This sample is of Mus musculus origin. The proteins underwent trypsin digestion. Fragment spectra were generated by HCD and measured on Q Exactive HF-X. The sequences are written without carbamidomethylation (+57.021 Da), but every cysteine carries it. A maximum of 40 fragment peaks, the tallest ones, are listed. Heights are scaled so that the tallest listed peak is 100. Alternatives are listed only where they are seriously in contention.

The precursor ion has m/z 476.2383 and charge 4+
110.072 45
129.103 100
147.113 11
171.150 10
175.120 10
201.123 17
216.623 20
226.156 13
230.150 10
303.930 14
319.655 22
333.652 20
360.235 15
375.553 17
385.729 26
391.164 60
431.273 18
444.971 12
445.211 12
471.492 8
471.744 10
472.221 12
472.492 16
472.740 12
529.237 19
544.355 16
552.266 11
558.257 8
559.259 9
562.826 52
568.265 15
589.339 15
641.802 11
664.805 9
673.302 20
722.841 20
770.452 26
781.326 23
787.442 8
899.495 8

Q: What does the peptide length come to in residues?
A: Residues: 17.

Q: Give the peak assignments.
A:
175.12: y(1) +R
360.24: y(3) +GK
431.27: y(4) +A
589.34: y(6) +GT
787.44: y(8) +PT
673.30: y(12)^2
722.84: y(13)^2 +V
230.15: b(2) +TK
558.26: b(9)^2
664.81: y(12)-17^2
110.07: immonium H

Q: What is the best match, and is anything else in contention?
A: TKEVVCTHCPTGTAGKR
Est. probability: 99%

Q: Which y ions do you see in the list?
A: y1, y3, y4, y6, y8, y12 and y13.